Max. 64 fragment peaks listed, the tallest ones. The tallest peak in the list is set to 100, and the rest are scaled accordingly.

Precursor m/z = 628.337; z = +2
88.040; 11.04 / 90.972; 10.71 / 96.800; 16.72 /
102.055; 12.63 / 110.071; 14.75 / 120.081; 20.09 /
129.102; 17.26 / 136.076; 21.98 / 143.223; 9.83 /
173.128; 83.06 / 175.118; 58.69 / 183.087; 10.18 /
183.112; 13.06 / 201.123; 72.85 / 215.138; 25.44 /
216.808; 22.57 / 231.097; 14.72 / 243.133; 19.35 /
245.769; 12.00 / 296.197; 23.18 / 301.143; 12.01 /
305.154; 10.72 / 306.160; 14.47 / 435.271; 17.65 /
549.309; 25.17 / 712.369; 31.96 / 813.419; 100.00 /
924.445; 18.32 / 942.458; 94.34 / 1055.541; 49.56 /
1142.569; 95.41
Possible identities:
  ISLETYNLFR	0.99
Chemical formula: C58H90N14O17; Intensity explained: 84%; Cleavages seen: 8 of 9; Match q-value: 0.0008; Source protein: Plectin (Plec, P30427); Position in protein: 3798-3807; Termini: one end was not made by the enzyme
What each peak is:
88.040; 11.04 <unassigned> / 90.972; 10.71 <unassigned> / 96.800; 16.72 <unassigned> /
102.055; 12.63 <imm E> / 110.071; 14.75 <unassigned> / 120.081; 20.09 <imm F> /
129.102; 17.26 <unassigned> / 136.076; 21.98 <imm Y> / 143.223; 9.83 <unassigned> /
173.128; 83.06 <a(2)+> / 175.118; 58.69 <y(1)+> / 183.087; 10.18 <unassigned> /
183.112; 13.06 <b(2)-H2O+> / 201.123; 72.85 <b(2)+> / 215.138; 25.44 <int LE-CO> /
216.808; 22.57 <unassigned> / 231.097; 14.72 <int ET> / 243.133; 19.35 <int LE> /
245.769; 12.00 <unassigned> / 296.197; 23.18 <b(3)-H2O+> / 301.143; 12.01 <unassigned> /
305.154; 10.72 <y(2)-NH3+> / 306.160; 14.47 <unassigned> / 435.271; 17.65 <y(3)+> /
549.309; 25.17 <y(4)+> / 712.369; 31.96 <y(5)+> / 813.419; 100.00 <y(6)+> /
924.445; 18.32 <y(7)-H2O+> / 942.458; 94.34 <y(7)+> / 1055.541; 49.56 <y(8)+> /
1142.569; 95.41 <y(9)+>

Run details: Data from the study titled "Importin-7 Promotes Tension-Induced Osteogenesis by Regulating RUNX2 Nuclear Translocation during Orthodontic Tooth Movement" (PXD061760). Sample species: Rattus norvegicus. Enzyme: trypsin. Spectra from Q Exactive. Fragment m/z values are singly charged equivalents where a charge could be assigned, and as recorded otherwise.